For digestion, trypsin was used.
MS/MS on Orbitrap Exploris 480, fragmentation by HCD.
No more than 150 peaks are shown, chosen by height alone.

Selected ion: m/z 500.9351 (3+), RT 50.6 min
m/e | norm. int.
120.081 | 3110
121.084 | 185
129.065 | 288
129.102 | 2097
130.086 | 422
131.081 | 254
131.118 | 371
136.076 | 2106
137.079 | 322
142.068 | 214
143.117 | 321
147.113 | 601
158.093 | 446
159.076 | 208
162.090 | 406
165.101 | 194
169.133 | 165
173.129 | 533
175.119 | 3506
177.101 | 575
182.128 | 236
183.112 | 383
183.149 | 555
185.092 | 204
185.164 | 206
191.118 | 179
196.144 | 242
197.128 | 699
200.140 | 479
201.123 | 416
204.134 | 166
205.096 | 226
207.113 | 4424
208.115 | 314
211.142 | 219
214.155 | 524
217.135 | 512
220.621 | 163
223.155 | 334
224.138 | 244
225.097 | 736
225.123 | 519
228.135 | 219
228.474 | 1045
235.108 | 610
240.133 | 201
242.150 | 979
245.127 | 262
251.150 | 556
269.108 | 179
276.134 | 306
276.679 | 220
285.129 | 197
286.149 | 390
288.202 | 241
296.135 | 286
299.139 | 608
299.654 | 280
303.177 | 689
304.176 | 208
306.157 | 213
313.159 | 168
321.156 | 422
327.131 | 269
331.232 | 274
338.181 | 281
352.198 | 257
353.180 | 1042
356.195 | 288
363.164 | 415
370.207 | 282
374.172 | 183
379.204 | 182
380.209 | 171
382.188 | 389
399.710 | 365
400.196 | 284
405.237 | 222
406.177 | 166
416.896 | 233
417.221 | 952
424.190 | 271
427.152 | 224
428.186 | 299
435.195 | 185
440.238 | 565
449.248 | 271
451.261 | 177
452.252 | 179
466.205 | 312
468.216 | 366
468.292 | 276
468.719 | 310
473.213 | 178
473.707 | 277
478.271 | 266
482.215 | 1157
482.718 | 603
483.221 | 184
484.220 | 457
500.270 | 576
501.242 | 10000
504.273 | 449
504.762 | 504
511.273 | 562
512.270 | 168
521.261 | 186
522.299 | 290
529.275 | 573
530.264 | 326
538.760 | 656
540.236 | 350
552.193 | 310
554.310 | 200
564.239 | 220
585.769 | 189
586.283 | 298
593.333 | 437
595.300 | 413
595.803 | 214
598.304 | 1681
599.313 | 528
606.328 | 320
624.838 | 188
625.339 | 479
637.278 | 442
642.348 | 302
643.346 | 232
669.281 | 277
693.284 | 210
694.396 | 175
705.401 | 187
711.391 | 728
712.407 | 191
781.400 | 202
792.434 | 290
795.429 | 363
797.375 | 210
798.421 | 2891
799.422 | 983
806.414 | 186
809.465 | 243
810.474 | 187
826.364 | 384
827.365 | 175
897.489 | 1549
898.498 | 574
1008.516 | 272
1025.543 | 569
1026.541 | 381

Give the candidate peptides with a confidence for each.
SFQLQVSLSAHQR (99%)

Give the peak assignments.
y1	175.12
y2	303.18
y3	440.24
y3++	220.62
y4	511.27
y5	598.30
y5++	299.65
y6	711.39
y6++	356.20
y7	798.42
y7++	399.71
y8	897.49
y8++	449.25
y9	1025.54
b2	235.11
b3	363.16
y1-NH3	158.09
y2-NH3	286.15
y7-NH3	781.40
y9-NH3	1008.52
y9-H2O++	504.27
y9-NH3++	504.76
y11-H2O++	624.84
y11-NH3++	625.34
a2	207.11
internal SA-CO	131.08
internal SA	159.08
internal SL-CO	173.13
internal SL-H2O	183.11
internal QV-CO	200.14
internal SL	201.12
internal QL-CO	214.16
internal QV	228.14
internal QL	242.15
internal FQ	276.13
internal QLQ	370.21
F immonium	120.08
F immonium isotope	121.08
a2 isotope	208.12
y7 isotope	799.42
y8 isotope	898.50
y9 isotope	1026.54
Probably co-isolated: HSAQLSSDHIIPLMHLAK (4+), giving y1 147.11, b2 225.10, b3 296.14, y3 331.23, b4 424.19, y4 468.29, y7 809.47, b8 826.36